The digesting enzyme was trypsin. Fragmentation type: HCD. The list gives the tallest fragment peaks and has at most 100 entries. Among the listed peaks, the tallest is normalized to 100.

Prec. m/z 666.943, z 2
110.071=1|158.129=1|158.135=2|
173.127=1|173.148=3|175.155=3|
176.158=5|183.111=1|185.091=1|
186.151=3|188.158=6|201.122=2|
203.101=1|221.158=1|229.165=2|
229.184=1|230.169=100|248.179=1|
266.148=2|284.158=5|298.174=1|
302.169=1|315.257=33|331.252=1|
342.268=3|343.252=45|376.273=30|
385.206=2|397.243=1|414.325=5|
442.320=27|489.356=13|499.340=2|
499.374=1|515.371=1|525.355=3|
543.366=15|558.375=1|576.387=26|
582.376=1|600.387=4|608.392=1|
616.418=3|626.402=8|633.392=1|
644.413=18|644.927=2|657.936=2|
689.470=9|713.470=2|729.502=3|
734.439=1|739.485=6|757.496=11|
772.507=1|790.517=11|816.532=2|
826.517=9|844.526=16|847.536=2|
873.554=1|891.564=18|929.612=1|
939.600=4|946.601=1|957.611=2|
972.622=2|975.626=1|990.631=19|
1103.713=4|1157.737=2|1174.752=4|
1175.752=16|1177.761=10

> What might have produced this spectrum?
(tmt)-IVTTLSIK(tmt)
Estimated confidence: confident

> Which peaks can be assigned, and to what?
376.273 [y1], 489.356 [y2], 576.387 [y3], 689.470 [y4], 790.517 [y5], 891.564 [y6], 990.631 [y7], 343.252 [b1], 442.320 [b2], 543.366 [b3], 644.413 [b4], 757.496 [b5], 844.526 [b6], 957.611 [b7], 558.375 [y3-H2O], 772.507 [y5-H2O], 873.554 [y6-H2O], 972.622 [y7-H2O], 525.355 [b3-H2O], 626.402 [b4-H2O], 739.485 [b5-H2O], 826.517 [b6-H2O], 939.600 [b7-H2O], 315.257 [a1], 414.325 [a2], 515.371 [a3], 616.418 [a4], 729.502 [a5], 816.532 [a6], 929.612 [a7], 657.936 [parent-H2O²⁺], 173.127 [internal VT-CO], 183.111 [internal VT-H2O], 185.091 [internal TT-H2O], 201.122 [internal VT], 203.101 [internal TT], 284.158 [internal VTT-H2O], 302.169 [internal VTT], 230.169 [whole tag]

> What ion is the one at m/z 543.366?
What appears at m/z 543.366 is b3, namely the first 3 residues (IVT), charge 1+.

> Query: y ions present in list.
y1, y2, y3, y4, y5, y6 and y7.

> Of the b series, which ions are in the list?
b1, b2, b3, b4, b5, b6 and b7.

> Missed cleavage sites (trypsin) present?
None present.